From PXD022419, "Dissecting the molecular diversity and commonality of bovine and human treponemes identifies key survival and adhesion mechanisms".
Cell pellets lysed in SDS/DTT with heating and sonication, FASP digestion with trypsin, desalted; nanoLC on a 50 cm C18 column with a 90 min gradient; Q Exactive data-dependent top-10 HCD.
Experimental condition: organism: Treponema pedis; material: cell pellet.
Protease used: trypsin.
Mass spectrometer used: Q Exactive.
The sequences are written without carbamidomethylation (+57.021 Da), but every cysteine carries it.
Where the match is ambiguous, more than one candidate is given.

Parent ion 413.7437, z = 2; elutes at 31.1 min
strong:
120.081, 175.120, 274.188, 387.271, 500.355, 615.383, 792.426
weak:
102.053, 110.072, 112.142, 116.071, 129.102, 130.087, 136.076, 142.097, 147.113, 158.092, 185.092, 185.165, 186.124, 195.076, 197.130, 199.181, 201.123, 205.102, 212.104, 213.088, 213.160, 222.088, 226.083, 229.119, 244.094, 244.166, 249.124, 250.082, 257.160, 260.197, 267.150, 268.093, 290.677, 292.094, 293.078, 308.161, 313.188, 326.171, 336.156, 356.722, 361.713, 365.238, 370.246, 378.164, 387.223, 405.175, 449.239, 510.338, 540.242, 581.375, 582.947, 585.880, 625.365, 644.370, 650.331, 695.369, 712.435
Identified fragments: y1 at 175.120 | y2 at 274.188 | y3 at 387.271 | y4 at 500.355 | y5 at 615.383 | y6 at 712.435 | y6++ at 356.722 | b2 at 212.104 | y1-NH3 at 158.092 | y2-NH3 at 257.160 | y3-NH3 at 370.246 | b2-NH3 at 195.076 | int. PDI at 326.171
Sequence: NPDILVR 99%
PTMs: none
Theoretical neutral mass: 825.4709 Da
Error: +2.4 ppm
Explained intensity: 34%
Protein match: LysR family transcriptional regulator (TPE_1556, S6A434)
Order not fixed by the main ion series: none